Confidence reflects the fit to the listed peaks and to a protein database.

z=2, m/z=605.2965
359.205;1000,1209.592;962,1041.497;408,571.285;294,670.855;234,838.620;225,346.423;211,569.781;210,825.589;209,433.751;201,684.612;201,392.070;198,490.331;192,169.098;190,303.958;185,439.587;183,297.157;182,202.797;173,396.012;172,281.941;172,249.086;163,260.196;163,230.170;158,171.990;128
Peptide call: APAGAAAEPDPSR, good
Molecular formula: C50H80N16O19
Precursor mass error: -0.1 ppm
Explained intensity: 51%
Bond coverage: 5 of 12
From protein: Zinc finger protein ZFPM1 (Zfpm1, O35615)
Residues whose order the peaks leave open: A3-G4, A5-E8, P9-D10, P11-R13
Ions assigned:
359.205;1000 y3,1209.592;962 parent,1041.497;408 y11,571.285;294 y5,670.855;234 ?,838.620;225 ?,346.423;211 ?,569.781;210 y12++,825.589;209 ?,433.751;201 ?,684.612;201 ?,392.070;198 ?,490.331;192 ?,169.098;190 b2,303.958;185 ?,439.587;183 ?,297.157;182 b4,202.797;173 ?,396.012;172 ?,281.941;172 ?,249.086;163 ?,260.196;163 ?,230.170;158 ?,171.990;128 ?

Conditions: The sample under study is from Mus musculus. Sample details: material: RNA pull-down eluate from differentiated neuronal cell lysate; extract: desthiobiotinylated RNA affinity purification. The digesting enzyme was trypsin. MS instrument: Q Exactive HF. Fragments with a clear isotope pattern were recalculated as singly charged ions.